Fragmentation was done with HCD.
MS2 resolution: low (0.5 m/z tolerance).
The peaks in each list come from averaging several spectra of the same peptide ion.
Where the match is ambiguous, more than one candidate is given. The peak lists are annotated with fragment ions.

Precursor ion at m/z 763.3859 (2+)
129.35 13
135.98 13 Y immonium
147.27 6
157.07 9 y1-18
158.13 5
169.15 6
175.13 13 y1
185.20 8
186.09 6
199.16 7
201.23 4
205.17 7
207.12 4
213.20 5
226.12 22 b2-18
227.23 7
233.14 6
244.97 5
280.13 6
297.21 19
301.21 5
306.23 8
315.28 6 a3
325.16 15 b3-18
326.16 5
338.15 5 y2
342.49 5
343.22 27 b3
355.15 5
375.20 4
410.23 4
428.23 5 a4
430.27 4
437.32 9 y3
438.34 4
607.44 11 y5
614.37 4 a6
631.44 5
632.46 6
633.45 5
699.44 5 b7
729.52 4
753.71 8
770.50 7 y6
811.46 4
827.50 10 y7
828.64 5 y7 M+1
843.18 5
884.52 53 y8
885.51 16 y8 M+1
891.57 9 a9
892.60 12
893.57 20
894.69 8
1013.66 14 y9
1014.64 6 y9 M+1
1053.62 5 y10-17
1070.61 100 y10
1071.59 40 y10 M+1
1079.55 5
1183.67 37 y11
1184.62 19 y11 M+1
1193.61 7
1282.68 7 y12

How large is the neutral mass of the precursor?
Multiplying (m/z − 1.00728) by 2 gives a neutral mass of 1524.757 Da.

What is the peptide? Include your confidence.
- ENVIGEGGYGIVYR (confidence 99%)

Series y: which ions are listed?
y1, y2, y3, y5, y6, y7, y8, y9, y10, y11 and y12.